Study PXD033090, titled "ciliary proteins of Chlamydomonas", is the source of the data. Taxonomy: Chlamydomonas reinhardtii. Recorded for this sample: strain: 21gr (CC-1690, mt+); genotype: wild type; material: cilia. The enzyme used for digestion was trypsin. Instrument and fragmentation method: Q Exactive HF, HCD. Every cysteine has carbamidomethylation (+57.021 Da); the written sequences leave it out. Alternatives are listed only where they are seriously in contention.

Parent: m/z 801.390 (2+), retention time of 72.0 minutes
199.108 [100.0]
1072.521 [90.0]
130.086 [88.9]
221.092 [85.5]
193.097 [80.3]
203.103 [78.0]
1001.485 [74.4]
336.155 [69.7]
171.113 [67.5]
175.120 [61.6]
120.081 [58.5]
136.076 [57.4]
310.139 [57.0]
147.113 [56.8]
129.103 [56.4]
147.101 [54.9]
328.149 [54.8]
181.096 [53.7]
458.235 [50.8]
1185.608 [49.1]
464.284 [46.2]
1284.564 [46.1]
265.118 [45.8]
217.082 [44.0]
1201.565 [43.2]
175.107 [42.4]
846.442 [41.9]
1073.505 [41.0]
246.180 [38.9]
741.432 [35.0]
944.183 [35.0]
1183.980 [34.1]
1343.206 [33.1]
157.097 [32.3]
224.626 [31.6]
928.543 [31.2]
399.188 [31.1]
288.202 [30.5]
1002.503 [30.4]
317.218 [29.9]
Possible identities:
1. TTPTEAGTTYDFAVK 0.99
Formula: C71H108N16O26
Calculated monoisotopic mass: 1600.7621 Da
Cleavages seen: 8 of 14
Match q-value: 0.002
Protein's organism: Chlamydomonas reinhardtii
Precursor neutral mass: 1600.765 Da
Order taken from the database: P3-T4, G7-D11
Fragment matches: 147.113 y1; 246.180 y2; 317.218 y3; 464.284 y4; 1001.485 y9; 1072.521 y10; 1201.565 y11; 203.103 b2; 129.103 y1-H2O; 130.086 y1-NH3; 175.107 a2; 310.139 internal PTE-H2O; 328.149 internal PTE; 399.188 internal PTEA; 120.081 Imm-F; 136.076 Imm-Y